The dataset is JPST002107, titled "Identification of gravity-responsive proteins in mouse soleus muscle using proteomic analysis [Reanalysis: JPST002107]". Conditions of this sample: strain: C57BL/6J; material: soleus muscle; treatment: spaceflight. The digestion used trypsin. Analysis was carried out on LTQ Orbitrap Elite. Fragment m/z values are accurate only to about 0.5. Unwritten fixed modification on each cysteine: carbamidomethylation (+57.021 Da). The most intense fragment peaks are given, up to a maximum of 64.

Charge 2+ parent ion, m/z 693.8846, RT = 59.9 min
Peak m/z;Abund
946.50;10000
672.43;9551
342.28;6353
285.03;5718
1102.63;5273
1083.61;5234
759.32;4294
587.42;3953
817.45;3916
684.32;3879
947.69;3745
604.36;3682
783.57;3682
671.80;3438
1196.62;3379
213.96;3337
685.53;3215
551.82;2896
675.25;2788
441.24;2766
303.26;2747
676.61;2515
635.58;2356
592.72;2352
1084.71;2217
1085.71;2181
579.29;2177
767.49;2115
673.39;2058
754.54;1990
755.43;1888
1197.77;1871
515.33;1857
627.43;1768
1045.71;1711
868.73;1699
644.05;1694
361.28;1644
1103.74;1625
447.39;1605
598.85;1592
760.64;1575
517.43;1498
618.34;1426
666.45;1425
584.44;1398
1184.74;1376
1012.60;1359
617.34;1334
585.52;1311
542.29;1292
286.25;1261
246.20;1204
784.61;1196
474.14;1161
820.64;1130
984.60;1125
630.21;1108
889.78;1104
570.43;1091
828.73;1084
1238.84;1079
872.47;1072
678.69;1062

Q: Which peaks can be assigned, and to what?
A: 517.43 [y4], 604.36 [y5], 817.45 [y7], 946.50 [y8], 1045.71 [y9], 1102.63 [y10], 551.82 [y10^2], 587.42 [y11^2], 644.05 [y12^2], 213.96 [b2], 285.03 [b3], 342.28 [b4], 441.24 [b5], 570.43 [b6], 684.32 [b7], 542.29 [a6], 947.69 [y8 M+1], 1103.74 [y10 M+1]

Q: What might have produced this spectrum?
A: (+43.01)-GLAGVENVSELKK
Probability correct: 90%

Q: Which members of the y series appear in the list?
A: y4, y5, y7, y8, y9, y10, y11 and y12.

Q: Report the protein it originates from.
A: Glycogen phosphorylase, muscle form (Pygm, Q9WUB3), residues 18 to 30.

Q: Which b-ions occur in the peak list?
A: b2, b3, b4, b5, b6 and b7.

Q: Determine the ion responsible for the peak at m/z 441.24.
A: The identity of the m/z 441.24 peak is b5: the first 5 residues (GLAGV), charge 1+.